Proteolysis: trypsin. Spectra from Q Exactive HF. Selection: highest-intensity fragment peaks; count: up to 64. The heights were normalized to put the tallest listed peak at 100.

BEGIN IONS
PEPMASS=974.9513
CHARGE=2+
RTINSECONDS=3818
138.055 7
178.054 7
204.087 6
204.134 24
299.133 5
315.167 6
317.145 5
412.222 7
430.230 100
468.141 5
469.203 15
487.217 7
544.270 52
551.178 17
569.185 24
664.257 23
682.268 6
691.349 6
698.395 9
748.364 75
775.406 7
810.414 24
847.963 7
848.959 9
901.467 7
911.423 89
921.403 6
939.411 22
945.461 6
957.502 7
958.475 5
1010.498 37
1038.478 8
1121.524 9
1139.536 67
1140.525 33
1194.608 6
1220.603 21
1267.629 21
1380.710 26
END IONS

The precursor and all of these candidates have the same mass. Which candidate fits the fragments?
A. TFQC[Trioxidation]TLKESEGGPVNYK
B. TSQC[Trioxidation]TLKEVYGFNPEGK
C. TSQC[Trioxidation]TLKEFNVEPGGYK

TSQC[Trioxidation]TLKEVYGFNPEGK, candidate B. Series b and y, matched ions: 0 for A, 16 for B and 9 for C.

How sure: high, 90%
Ions assigned:
430.23  y4
911.42  y8
748.36  y7
1139.54  y10
544.27  y5
1010.50  y9
1380.71  y12
569.19  b5
204.13  y2
664.26  b6-H2O
939.41  b8
1267.63  y11
551.18  b5-H2O
1121.52  y10-H2O
1038.48  b9
412.22  y4-H2O
691.35  y6
682.27  b6
315.17  y3-H2O
921.40  b8-H2O
299.13  b3-H2O
468.14  b4
317.15  b3